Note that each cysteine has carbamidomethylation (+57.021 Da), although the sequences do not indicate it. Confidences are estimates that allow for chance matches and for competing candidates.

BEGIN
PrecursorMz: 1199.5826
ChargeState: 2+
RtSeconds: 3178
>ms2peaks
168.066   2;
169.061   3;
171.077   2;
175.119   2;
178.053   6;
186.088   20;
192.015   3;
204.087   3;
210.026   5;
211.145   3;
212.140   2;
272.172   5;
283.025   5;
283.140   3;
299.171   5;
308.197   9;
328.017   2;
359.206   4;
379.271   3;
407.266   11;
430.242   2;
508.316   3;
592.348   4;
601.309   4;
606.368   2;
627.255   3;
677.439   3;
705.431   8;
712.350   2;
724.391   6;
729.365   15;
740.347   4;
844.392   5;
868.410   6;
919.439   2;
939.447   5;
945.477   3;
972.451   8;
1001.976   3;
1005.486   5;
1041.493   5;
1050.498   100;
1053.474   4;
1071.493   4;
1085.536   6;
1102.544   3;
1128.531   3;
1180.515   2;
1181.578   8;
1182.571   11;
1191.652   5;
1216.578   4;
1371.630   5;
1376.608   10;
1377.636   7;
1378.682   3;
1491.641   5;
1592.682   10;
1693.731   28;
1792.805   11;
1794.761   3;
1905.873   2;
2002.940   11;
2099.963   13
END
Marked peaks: 169.061 b2-NH3 | 175.119 y1 | 186.088 b2 | 211.145 internal-IP | 272.172 y2 | 299.171 b3 | 308.197 internal-IPP | 359.206 y3 | 407.266 internal-PPLV | 430.242 y4 | 508.316 internal-PPLVT | 601.309 y6 | 606.368 b6 | 677.439 a7 | 705.431 b7 | 729.365 y7 | 844.392 y8 | 972.451 y9 | 1001.976 y18++ | 1041.493 y19-H2O++ | 1050.498 y19++ | 1085.536 y10 | 1216.578 y11 | 1376.608 y12 | 1491.641 y13 | 1592.682 y14 | 1693.731 y15 | 1792.805 y16 | 1905.873 y17 | 2002.940 y18
Rank 1: GQIPPLVTTDCMIQDQGNASPR
Confidence in the match: confident
Mods: only the fixed ones
Precursor error: +3.7 ppm
Explained intensity: 68%
Protein: Protein transport protein Sec24D (SEC24D, O94855)
Precursor neutral mass: 2397.151 Da
Stretches of unproven order: G1-Q2, G17-N18

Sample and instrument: The analysed material came from Homo sapiens. Sample conditions: material: dermis (de-epithelialized skin); extract: 0.5 M sodium chloride (loosely bound ECM fraction). enzyme=trypsin. MS used: Q Exactive.